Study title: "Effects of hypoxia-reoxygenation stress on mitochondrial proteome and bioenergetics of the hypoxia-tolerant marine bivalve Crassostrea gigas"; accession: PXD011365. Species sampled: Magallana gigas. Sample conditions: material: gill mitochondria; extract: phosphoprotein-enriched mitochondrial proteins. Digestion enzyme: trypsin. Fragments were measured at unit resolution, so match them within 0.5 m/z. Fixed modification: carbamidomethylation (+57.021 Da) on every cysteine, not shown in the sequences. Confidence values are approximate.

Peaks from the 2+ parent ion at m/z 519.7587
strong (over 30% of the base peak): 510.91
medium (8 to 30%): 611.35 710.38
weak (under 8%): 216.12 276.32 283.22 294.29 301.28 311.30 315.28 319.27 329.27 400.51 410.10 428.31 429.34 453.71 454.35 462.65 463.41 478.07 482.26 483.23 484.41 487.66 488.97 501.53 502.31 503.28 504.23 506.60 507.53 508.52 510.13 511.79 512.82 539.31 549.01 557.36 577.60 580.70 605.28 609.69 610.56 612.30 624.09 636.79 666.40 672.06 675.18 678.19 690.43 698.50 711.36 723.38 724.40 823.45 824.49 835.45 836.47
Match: GGTLVEYDGK
Confidence: 0.99
Not ruled out: none
Modifications: none; Monoisotopic mass: 1037.5029 Da; Cleavages seen: 4 of 9; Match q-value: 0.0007; Residues the ladder does not order: G1-T3, Y7-K10
What each peak is:
311.30  b4-H2O
329.27  b4
428.31  b5
429.34  b5 isotope
482.26  y4
483.23  y4 isotope
510.91  p-H2O^2+
557.36  b6
611.35  y5
612.30  y5 isotope
710.38  y6
711.36  y6 isotope
823.45  y7
824.49  y7 isotope